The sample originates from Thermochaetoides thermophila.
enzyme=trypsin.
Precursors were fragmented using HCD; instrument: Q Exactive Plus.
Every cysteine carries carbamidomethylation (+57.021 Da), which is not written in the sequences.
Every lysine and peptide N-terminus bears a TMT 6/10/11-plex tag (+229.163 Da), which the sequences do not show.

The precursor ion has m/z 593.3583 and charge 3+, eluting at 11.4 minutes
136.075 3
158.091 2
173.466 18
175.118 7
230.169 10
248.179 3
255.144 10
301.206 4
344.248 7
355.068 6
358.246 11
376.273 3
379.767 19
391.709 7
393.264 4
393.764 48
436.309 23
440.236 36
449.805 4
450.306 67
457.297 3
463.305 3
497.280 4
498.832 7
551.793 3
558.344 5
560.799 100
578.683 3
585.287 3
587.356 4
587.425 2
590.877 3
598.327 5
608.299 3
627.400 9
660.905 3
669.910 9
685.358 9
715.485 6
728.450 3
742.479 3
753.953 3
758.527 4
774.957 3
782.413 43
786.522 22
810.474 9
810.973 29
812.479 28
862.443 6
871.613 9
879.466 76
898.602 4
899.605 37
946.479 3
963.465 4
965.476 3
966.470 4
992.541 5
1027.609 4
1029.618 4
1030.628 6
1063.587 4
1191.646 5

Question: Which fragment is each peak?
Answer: {"y1": 175.118, "y5": 497.280, "y6": 598.327, "y7": 685.358, "y8": 782.413, "y8++": 391.709, "y9": 879.466, "y9++": 440.236, "y10": 992.541, "y11": 1063.587, "y13": 1191.646, "b1": 587.425, "b3": 715.485, "b3++": 358.246, "b4": 786.522, "b4++": 393.764, "b5": 899.605, "b5++": 450.306, "b6++": 498.832, "b8++": 590.877, "b10++": 669.910, "b12++": 753.953, "y1-NH3": 158.091, "y2-NH3": 255.144, "y9-NH3": 862.443, "b10-H2O++": 660.905, "a4": 758.527, "a5": 871.613, "parent-H2O+++": 587.356, "tag ion": 230.169}

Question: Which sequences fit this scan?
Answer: KGAALPPSTGPAPR (firm)
Another precursor seems to contribute: AGVTPGPK [z=2] - y1 376.273, b3 457.297, b4 558.344, y4 627.400, y5 728.450